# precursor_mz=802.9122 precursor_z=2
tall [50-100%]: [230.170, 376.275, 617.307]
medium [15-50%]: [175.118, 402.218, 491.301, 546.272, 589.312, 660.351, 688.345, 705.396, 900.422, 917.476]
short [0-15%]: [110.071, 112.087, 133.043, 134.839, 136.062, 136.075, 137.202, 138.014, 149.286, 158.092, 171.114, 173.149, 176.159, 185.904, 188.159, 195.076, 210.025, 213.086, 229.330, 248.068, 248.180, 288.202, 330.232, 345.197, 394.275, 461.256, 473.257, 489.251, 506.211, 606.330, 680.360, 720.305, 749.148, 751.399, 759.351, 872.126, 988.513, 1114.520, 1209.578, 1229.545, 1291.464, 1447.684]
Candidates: {"(tmt)-GDSGAAPDVDDK(tmt)": "very high, 99%"}
Monoisotopic mass: 1603.8095 Da; Share of listed intensity explained: 68%; Organism: Homo sapiens
Peak identities: 213.086 internal-PD | 230.170 intact tag | 376.275 y_1 | 402.218 b_2 | 461.256 a_3 | 489.251 b_3 | 491.301 y_2 | 546.272 b_4 | 589.312 a_5 | 606.330 y_3 | 617.307 b_5 | 660.351 a_6 | 688.345 b_6 | 705.396 y_4 | 900.422 b_8 | 917.476 y_6 | 988.513 y_7 | 1114.520 b_10 | 1229.545 b_11

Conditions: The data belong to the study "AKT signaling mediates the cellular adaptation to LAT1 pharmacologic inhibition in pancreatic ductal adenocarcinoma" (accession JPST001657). Source organism: Homo sapiens. The sample: strain: MIA PaCa-2; material: cells. The protease here was trypsin. MS instrument: Q Exactive.